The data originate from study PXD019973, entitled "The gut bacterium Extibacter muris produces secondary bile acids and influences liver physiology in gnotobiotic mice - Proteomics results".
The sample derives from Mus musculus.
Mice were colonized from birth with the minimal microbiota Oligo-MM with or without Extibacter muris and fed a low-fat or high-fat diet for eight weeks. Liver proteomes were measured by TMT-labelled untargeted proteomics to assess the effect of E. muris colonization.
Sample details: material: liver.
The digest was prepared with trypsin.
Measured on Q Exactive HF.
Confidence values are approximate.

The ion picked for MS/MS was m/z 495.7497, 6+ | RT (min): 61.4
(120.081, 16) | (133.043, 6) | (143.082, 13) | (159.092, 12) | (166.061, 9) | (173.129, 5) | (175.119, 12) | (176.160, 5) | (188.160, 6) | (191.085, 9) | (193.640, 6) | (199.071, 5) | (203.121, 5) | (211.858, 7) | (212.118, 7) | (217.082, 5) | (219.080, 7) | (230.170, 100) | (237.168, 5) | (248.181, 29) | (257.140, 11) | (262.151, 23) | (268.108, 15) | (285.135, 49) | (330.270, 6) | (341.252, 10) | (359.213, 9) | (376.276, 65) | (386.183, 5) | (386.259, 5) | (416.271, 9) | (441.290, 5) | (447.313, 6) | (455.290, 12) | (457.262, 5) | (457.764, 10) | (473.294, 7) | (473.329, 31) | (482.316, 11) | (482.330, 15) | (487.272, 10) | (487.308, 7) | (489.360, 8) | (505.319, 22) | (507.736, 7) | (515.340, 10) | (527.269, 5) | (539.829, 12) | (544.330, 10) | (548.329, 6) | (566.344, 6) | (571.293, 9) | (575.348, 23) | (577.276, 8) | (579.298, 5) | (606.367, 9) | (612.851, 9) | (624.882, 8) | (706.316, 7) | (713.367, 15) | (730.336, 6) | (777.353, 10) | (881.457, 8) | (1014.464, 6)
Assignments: 376.276 y1 +K(tmt) | 505.319 y2 +E | 606.367 y3 +T | 482.316 y4++ +K(tmt) | 539.829 y5++ +D | 575.348 y6++ +A | 624.882 y7++ +V | 285.135 b2 +FH | 386.183 b3 +T | 1014.464 b8 | 507.736 b8++ | 487.308 y2-H2O | 566.344 y6-H2O++ | 257.140 a2 | 544.330 ADK(tmt) internal | 120.081 immonium F | 133.043 immonium C(cam) | 230.170 intact tag
Candidates:
- FHTVRDEEC(cam)SELSMVADK(tmt)TEK(tmt): high
Mods: carbamidomethylation on C9, a TMT 6/10/11-plex tag on K18 and a TMT 6/10/11-plex tag on K21; Formula: C120[13C]8H207N31[15N]2O43S2; Theoretical neutral mass: 2968.4676 Da; Explained intensity: 46%; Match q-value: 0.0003; Order not fixed by the main ion series: F1-H2, V4-E8, C9-M14